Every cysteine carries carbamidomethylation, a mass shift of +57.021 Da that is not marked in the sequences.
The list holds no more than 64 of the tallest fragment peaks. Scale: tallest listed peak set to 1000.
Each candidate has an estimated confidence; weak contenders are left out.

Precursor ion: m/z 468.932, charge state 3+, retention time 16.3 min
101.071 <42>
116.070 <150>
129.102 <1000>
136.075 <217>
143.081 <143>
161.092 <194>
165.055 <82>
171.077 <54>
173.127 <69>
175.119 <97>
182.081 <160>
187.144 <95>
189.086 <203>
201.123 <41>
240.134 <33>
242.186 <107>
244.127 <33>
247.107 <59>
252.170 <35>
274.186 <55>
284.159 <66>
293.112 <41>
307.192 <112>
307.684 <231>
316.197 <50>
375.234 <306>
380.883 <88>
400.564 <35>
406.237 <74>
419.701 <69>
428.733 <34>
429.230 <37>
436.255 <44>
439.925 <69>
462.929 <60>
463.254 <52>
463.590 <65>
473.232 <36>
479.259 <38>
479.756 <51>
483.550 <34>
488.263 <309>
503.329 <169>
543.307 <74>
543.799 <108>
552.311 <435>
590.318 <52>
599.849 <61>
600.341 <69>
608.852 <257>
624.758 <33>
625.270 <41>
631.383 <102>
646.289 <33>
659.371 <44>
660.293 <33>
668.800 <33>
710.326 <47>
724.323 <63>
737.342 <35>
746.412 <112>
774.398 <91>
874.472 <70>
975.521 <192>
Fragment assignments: 552.311 y9^2, 488.263 y8^2, 375.234 y3, 608.852 y10^2, 307.684 y5-17^2, 189.086 b2, 161.092 a2, 975.521 y8, 503.329 y4, 746.412 y6, 307.192 y5-18^2, 543.799 y9-17^2, 242.186 int LK, 631.383 y5, 175.119 y1, 774.398 b7, 543.307 y9-18^2, 406.237 y10^3, 874.472 y7, 173.127 int TV-28, 600.341 y10-17^2, 284.159 b3-18, 463.590 prec-17^3 13C, 599.849 y10-18^2, 462.929 prec-18^3, 274.186 y2, 171.077 b2-18, 463.254 prec-17^3, 316.197 y5^2, 659.371 b6, 101.071 immonium Q, 201.123 int TV, 479.259 y8-18^2, 429.230 y7-17^2, 473.232 int KTQD, 252.170 y4^2, 428.733 y7-18^2
Likeliest peptide: STLKTQDQKTVR [99%]
Modified residues: none
Protein: Complement factor B (CFB, P00751)
Position in protein: 83-94
Protein's organism: Homo sapiens
Measured neutral mass: 1403.774 Da
Residues the ladder does not order: S1-T2

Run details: organism=Homo sapiens. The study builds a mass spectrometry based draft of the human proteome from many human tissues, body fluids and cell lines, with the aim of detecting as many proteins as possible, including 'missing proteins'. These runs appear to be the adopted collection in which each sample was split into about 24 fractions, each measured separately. The technique used to fragment the peptides was HCD.